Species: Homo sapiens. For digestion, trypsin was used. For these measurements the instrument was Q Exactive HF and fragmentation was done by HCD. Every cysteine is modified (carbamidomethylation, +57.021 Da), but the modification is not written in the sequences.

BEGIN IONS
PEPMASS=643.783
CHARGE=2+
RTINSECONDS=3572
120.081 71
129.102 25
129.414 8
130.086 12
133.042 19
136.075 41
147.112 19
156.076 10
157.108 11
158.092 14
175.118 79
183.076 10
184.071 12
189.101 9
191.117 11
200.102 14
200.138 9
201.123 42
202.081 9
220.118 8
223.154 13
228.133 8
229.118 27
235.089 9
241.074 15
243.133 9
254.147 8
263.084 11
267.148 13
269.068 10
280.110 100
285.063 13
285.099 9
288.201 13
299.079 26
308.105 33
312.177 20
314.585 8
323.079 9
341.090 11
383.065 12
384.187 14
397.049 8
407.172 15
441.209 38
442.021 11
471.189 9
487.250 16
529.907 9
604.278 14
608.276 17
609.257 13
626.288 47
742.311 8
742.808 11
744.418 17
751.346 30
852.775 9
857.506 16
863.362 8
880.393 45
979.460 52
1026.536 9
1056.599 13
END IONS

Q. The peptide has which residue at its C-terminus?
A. R, arginine.

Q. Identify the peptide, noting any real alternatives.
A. CFVEFYEHR
Est. probability: 99%

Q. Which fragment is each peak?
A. imm(F) = 120.081 | a1 = 133.042 | imm(Y) = 136.075 | y1-H2O = 157.108 | y1-NH3 = 158.092 | y1 = 175.118 | internal VE-CO = 201.123 | internal VE = 229.118 | a2 = 280.110 | b2 = 308.105 | y2 = 312.177 | b3 = 407.172 | y4 = 604.278 | y5 = 751.346 | y6-NH3 = 863.362 | y6 = 880.393 | y7 = 979.460

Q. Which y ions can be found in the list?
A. y1, y2, y4, y5, y6 and y7.

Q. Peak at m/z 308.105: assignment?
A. The annotation at m/z 308.105 is b2, which stands for the first 2 residues (CF), charge 1+.

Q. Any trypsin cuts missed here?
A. The peptide contains none.